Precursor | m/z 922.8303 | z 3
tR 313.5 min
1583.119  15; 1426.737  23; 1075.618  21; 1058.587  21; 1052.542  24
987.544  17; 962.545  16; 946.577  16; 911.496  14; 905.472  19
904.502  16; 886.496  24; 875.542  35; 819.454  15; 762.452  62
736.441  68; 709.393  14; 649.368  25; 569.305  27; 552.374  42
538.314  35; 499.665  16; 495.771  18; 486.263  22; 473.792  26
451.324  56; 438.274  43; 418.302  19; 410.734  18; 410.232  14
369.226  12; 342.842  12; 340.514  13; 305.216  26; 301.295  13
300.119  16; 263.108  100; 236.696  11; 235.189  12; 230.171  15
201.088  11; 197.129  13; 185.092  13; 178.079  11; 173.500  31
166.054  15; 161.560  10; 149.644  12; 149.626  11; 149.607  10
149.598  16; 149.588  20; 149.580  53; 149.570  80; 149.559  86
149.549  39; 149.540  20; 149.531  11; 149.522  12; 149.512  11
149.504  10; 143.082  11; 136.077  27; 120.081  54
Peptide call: [TMTpro]-AC[Carbamidomethyl]LLIAEMSSAGSLATGNYTK[TMTpro] (0.99)
Formula: C107[13C]14H202N26[15N]4O38S2
Intensity explained: 23%
Backbone bonds with an ion: 10 of 20
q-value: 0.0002
Protein: Uridine 5'-monophosphate synthase (Umps, P13439)
Protein's organism: Mus musculus
Observed mass: 2765.469 Da
Order not fixed by the main ion series: A1-L3, M8-L14, G17-Y19
Identified fragments: y1 at 451.324; y2 at 552.374; y5 at 886.496; y6 at 987.544; y7 at 1058.587; b3 at 649.368; b4 at 762.452; b5 at 875.542; b6 at 946.577; b7 at 1075.618; imm. Y at 136.077; whole tag at 305.216

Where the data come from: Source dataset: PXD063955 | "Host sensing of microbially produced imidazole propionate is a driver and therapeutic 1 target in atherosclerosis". Sample source (organism): Mus musculus. Peptides were produced with trypsin as the protease. Fragmentation was carried out by HCD, with Orbitrap Fusion as the instrument.